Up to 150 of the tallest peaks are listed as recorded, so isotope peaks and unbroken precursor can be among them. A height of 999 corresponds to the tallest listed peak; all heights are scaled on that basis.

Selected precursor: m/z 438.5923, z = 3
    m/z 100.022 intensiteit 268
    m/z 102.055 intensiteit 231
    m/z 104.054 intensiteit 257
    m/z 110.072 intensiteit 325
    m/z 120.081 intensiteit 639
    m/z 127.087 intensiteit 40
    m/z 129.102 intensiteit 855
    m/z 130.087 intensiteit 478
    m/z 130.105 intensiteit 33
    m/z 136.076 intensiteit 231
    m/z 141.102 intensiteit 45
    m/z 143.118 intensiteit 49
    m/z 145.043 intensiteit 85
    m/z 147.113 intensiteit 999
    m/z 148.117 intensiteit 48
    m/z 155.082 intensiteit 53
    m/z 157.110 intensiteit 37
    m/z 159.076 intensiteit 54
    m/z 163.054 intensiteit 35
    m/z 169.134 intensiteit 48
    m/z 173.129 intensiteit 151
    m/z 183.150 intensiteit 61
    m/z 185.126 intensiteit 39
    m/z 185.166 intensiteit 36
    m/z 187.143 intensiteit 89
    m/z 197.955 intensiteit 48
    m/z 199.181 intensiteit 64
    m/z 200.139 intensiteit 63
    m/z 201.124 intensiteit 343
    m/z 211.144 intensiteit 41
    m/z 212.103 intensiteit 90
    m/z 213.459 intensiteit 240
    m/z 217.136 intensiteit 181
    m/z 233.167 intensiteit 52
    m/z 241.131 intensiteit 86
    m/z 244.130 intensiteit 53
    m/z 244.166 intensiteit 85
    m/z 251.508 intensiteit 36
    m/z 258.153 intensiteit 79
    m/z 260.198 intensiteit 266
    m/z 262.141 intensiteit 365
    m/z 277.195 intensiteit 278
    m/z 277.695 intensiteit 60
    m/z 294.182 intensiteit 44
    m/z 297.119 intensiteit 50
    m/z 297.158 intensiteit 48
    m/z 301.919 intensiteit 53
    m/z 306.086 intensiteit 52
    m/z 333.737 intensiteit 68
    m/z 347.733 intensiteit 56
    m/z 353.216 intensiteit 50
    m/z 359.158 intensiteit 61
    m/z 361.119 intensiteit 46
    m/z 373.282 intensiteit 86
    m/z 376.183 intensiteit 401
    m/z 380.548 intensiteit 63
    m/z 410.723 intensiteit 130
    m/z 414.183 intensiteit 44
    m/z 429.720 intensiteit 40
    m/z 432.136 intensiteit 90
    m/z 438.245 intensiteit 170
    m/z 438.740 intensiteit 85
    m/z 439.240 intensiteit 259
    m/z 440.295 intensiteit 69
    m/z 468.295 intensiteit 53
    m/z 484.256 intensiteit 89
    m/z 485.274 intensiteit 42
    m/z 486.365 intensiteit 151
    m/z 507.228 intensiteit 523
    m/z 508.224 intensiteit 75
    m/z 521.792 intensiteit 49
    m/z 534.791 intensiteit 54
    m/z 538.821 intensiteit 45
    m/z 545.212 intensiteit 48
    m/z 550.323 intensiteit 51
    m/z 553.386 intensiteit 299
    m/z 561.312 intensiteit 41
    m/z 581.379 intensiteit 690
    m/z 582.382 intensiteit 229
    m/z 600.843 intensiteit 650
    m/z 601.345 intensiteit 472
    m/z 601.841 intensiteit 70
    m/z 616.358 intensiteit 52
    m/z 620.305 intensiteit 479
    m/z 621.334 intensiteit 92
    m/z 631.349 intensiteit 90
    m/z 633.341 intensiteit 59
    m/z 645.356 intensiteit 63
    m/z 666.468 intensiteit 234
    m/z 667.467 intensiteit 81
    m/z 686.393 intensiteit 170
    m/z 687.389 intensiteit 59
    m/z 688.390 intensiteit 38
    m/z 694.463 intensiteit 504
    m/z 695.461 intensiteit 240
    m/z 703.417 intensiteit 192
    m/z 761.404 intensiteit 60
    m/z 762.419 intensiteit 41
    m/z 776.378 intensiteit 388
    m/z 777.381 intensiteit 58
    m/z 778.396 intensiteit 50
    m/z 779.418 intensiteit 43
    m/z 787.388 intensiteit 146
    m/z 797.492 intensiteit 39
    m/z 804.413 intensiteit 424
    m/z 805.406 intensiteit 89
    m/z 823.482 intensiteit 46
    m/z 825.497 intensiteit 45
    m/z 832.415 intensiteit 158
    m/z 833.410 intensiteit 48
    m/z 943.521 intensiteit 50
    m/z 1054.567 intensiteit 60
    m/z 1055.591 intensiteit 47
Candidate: ITRPLLLMNDK
Estimated confidence: 0.99
Mods: none | Explained intensity: 48% | Backbone bonds with an ion: 10 of 10 | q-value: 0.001 | Neutral mass: 1312.755 Da | Stretches of unproven order: none
What each peak is:
| m/z | ion |
|---|---|
| 147.113 | y1 |
| 129.102 | y1-H2O |
| 581.379 | b5 |
| 600.843 | y10++ |
| 507.228 | y4 |
| 694.463 | b6 |
| 620.305 | y5 |
| 130.087 | y1-NH3 |
| 601.345 | y10++ 13C |
| 376.183 | y3 |
| 262.141 | y2 |
| 553.386 | a5 |
| 104.054 | immonium M |
| 695.461 | b6 13C |
| 666.468 | a6 |
| 582.382 | b5 13C |
| 187.143 | a2 |
| 667.467 | a6 13C |
| 359.158 | y3-NH3 |
| 347.733 | b6++ |
| 468.295 | b4 |
| 244.130 | y2-H2O |
| 550.323 | y9++ |
| 943.521 | y8 |
| 148.117 | y1 13C |
| 361.119 | int. MND |
| 130.105 | y1-H2O 13C |

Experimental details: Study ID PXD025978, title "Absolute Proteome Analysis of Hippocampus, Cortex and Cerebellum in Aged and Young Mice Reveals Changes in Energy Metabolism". Source organism: Mus musculus. Sample details: strain: C57BL/10J; extract: SDS lysate, MED FASP LysC and trypsin digest. For digestion, trypsin was used. Note that the data were acquired on Q Exactive HF with HCD fragmentation.